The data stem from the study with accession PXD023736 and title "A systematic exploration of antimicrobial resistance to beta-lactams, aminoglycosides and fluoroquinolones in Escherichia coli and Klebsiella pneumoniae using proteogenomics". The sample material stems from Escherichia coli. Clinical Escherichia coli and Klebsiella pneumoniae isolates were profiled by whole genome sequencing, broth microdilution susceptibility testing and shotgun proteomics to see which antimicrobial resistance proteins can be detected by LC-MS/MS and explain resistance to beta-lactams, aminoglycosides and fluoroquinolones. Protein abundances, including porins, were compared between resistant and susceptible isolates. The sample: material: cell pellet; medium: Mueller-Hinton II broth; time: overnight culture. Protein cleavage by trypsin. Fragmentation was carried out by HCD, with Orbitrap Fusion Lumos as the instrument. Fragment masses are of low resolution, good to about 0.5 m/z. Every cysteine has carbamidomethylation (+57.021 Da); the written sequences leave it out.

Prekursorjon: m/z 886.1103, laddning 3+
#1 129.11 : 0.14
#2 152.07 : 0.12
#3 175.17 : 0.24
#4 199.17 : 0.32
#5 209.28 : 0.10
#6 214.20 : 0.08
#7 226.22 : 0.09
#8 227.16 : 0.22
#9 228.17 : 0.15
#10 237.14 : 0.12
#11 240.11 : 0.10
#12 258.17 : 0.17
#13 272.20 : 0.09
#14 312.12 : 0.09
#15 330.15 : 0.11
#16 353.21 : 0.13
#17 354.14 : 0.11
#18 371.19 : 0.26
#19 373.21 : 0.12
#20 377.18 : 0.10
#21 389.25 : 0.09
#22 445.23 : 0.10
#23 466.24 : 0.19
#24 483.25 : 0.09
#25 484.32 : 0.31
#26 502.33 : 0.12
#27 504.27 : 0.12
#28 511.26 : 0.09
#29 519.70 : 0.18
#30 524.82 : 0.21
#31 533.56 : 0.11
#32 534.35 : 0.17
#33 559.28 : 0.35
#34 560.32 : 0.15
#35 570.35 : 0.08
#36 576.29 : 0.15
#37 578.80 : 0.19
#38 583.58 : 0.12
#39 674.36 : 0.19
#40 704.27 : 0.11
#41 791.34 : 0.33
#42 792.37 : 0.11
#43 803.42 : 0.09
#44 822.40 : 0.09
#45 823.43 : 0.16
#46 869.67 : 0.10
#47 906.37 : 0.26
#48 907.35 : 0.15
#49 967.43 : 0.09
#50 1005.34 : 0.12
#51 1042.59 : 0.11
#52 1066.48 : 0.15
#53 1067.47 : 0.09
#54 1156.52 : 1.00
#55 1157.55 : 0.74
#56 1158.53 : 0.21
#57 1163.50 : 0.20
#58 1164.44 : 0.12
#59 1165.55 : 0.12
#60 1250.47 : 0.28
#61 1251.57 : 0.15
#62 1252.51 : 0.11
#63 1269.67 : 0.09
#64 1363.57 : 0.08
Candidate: HVKVETTDGVVQLSGTVDSQAQSDR, probability 0.99
Mods: none | Calculated monoisotopic mass: 2655.3100 Da | Precursor error: -0.3 ppm | Intensity explained: 35% | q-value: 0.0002 | Taxon: Escherichia coli | Neutral mass: 2655.309 Da | Stretches of unproven order: H1-V2, K3-G9, G15-T16, A21-Q22, S23-D24
Peak labels: 175.17 y1 | 377.18 y3 | 576.29 y5 | 704.27 y6 | 791.34 y7 | 906.37 y8 | 1005.34 y9 | 1163.50 y11 | 1250.47 y12 | 1363.57 y13 | 237.14 b2 | 967.43 b9 | 484.32 b9^2+ | 1066.48 b10 | 583.58 b11^2+ | 559.28 y5-NH3 | 560.32 y5-NH3 iso1 | 792.37 y7 iso1 | 907.35 y8 iso1 | 1067.47 b10 iso1 | 1164.44 y11 iso1 | 1251.57 y12 iso1